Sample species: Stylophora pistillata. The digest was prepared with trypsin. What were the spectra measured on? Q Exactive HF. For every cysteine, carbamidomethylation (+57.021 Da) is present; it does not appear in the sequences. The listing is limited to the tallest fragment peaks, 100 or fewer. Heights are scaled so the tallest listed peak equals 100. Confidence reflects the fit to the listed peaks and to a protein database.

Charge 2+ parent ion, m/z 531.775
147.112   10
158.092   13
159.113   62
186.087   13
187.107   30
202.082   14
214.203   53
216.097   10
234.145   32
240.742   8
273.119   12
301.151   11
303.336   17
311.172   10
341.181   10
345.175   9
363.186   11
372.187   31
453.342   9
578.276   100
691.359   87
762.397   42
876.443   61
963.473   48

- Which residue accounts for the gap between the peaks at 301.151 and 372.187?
  The gap equals 71.036 and corresponds to alanine (A), which has a residue mass of 71.037.

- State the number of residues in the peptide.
  Number of residues: 10.

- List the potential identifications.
  * VSNAISQESK | 0.99

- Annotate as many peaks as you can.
  y1 = 147.112, y2 = 234.145, y3 = 363.186, y5 = 578.276, y6 = 691.359, y7 = 762.397, y8 = 876.443, y9 = 963.473, b2 = 187.107, b3 = 301.151, b4 = 372.187, y3-18 = 345.175, a2 = 159.113, int NA-28 = 158.092, int NA = 186.087, int SN = 202.082, int SQ = 216.097, int SNA = 273.119

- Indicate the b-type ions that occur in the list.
  b2, b3 and b4.

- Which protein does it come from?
  Polycystic kidney disease protein 1-like 1 (PKD1L1, A0A2B4SPA5), residues 331 to 340.

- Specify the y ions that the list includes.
  y1, y2, y3, y5, y6, y7, y8 and y9.

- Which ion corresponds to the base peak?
  At m/z 578.276: y5, corresponding to the last 5 residues (SQESK), charge 1+.